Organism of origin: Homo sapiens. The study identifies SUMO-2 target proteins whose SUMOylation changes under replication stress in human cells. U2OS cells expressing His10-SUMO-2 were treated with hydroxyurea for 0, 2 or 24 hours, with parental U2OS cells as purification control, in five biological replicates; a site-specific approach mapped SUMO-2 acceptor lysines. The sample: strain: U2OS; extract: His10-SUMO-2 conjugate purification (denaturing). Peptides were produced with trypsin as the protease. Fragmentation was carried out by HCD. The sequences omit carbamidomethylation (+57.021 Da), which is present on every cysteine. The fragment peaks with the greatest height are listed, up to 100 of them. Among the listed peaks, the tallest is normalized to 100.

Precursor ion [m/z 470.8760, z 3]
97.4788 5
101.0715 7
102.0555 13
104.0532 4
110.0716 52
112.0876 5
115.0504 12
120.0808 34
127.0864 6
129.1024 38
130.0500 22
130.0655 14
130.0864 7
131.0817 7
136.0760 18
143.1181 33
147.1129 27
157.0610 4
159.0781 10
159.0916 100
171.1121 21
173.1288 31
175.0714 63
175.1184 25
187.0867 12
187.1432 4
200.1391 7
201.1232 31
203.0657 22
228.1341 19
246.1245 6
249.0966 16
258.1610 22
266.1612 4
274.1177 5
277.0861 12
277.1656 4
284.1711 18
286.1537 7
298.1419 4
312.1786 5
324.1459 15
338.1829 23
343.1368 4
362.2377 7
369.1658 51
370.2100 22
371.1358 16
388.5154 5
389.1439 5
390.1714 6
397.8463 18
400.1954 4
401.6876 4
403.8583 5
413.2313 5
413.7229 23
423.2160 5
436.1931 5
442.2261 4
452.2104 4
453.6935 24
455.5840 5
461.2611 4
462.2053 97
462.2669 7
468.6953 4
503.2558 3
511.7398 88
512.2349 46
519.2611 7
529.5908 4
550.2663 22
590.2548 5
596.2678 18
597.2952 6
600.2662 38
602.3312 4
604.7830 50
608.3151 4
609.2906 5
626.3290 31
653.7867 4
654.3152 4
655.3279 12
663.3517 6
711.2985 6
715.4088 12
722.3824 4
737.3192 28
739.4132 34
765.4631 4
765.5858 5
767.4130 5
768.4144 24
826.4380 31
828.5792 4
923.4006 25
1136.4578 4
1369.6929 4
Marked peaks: {"y1 +R": 175.1184, "y2 +H": 312.1786, "y4 +QC": 600.2662, "y5 +H": 737.3192, "y5++": 369.1658, "y6 +W": 923.4006, "y6++": 462.2053, "y7++ +V": 511.7398, "y8++ +W": 604.7830, "b2 +DS": 203.0657, "b3 +W": 389.1439, "y6-NH3++": 453.6935, "y8-NH3++": 596.2678, "b3-H2O": 371.1358, "a2": 175.0714, "internal SW-CO": 246.1245, "internal WV-CO": 258.1610, "internal SW": 274.1177, "internal WV": 286.1537, "internal WH": 324.1459, "internal VWH": 423.2160, "internal WVWH": 609.2906, "immonium Q": 101.0715, "immonium H": 110.0716, "immonium R-NH3": 112.0876, "immonium W": 159.0916}
Suggested sequence: DSWVWHQCHR
Confidence: 0.99
PTMs: only the fixed ones
Elemental formula: C62H83N21O16S
Error: +1.0 ppm
Source protein: Lysyl oxidase homolog 4 (LOXL4, Q96JB6)
Position in protein: 603-612
Taxon: Homo sapiens